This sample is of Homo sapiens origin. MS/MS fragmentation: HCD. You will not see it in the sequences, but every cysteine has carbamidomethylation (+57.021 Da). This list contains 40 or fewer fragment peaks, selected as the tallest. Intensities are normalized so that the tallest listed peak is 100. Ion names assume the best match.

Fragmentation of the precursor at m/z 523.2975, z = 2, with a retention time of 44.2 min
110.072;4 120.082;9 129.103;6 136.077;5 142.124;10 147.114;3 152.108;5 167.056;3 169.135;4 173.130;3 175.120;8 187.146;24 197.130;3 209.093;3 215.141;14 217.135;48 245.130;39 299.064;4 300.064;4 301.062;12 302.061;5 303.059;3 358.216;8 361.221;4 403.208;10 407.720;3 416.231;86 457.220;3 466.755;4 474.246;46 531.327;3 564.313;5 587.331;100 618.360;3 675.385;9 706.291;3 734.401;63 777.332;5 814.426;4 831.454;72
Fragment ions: 175.120 -> y1 +R, 403.208 -> y3 +NN, 474.246 -> y4 +A, 587.331 -> y5 +L, 734.401 -> y6 +F, 831.454 -> y7 +P, 416.231 -> y7 2+, 466.755 -> y8 2+ +T, 215.141 -> b2 +LT, 457.220 -> y4-NH3, 814.426 -> y7-NH3, 407.720 -> y7-NH3 2+, 197.130 -> b2-H2O, 187.146 -> a2, 217.135 -> int PF-CO, 245.130 -> int PF, 358.216 -> int PFL, 120.082 -> imm. F
Rank 1: LTPFLANNR (confidence 0.99)
Modified residues: none; Elemental formula: C47H76N14O13; Calculated mass: 1044.5716 Da; Cleavages seen: 7 of 8